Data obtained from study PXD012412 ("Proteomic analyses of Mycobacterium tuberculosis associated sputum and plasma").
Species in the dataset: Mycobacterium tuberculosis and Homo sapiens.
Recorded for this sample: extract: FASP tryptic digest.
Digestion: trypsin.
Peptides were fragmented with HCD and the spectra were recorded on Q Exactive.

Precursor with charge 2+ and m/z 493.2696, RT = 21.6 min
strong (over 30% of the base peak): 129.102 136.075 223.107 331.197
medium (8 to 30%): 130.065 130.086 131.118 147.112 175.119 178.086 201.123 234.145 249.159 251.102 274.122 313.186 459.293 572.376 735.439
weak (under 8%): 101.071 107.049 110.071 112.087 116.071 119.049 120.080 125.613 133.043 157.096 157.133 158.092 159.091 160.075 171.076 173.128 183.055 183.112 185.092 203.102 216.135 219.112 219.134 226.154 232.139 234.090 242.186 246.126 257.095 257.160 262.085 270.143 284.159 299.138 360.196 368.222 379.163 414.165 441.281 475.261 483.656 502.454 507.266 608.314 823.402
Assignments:
147.112	y1
234.145	y2
331.197	y3
459.293	y4
572.376	y5
735.439	y6
368.222	y6++
251.102	b2
414.165	b3
129.102	y1-H2O
130.086	y1-NH3
216.135	y2-H2O
313.186	y3-H2O
441.281	y4-H2O
223.107	a2
157.096	int PS-CO
185.092	int PS
226.154	int KP
242.186	int LK
136.075	Imm-Y
Assignment: SYYLKPSK (high)
PTMs: none
Molecular formula: C47H72N10O13
Calculated monoisotopic mass: 984.5280 Da
From protein: Protein NipSnap homolog 3A (NIPSNAP3A, Q9UFN0)
Residues: 41-48
Measured neutral mass: 984.525 Da
Order taken from the database: S1-Y2